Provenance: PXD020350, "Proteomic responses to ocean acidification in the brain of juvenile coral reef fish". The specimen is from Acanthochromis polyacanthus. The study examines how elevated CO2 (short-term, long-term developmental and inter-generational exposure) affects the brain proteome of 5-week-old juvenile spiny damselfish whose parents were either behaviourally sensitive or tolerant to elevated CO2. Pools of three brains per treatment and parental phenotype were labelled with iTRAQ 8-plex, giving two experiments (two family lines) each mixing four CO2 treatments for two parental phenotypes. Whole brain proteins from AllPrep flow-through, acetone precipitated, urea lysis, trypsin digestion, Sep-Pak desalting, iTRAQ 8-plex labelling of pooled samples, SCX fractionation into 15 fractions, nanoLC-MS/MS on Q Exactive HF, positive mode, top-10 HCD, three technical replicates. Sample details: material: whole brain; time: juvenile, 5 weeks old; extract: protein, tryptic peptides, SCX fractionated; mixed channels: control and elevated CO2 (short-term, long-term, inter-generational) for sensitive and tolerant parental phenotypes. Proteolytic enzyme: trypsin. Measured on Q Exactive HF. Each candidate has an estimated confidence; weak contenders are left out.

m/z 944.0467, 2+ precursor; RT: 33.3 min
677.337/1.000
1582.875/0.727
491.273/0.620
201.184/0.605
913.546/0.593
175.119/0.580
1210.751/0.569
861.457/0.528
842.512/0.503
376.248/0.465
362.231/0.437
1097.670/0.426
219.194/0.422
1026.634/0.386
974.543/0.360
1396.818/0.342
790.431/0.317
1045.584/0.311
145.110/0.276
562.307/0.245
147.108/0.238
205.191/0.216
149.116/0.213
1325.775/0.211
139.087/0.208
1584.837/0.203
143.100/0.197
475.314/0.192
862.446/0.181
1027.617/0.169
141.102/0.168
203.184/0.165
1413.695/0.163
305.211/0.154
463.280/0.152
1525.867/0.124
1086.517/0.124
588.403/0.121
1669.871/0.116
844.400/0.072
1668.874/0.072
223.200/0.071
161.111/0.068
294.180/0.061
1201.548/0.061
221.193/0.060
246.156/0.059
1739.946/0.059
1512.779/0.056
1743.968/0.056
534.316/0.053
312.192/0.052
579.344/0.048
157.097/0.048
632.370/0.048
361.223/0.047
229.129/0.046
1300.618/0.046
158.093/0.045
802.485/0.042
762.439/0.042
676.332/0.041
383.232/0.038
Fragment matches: 677.337 = b4; 491.273 = b2; 913.546 = y9; 175.119 = y1; 1210.751 = y12; 861.457 = b6; 842.512 = y8; 362.231 = b1; 1097.670 = y11; 1026.634 = y10; 974.543 = b7; 1396.818 = y14; 790.431 = b5; 1045.584 = b8; 562.307 = b3; 1325.775 = y13; 305.211 = cleaved tag; 463.280 = a2; 1525.867 = y15; 294.180 = PLT-H2O internal; 246.156 = y2; 534.316 = a3; 312.192 = PLT internal; 632.370 = y6; 229.129 = y2-NH3; 158.093 = y1-NH3; 383.232 = APLT internal
Potential peptides:
1. [iTRAQ8plex]-GEADLAIAPLTLTAAR (prob. 99%)
Modifications: an iTRAQ 8-plex tag on the N-terminus; Molecular formula: C76[13C]7H143N22[15N]O26; Error: +0.5 ppm; Backbone bonds with an ion: 11 of 15; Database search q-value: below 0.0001; Protein: Glutamate receptor (A0A3Q1H3Y7); Observed mass: 1886.079 Da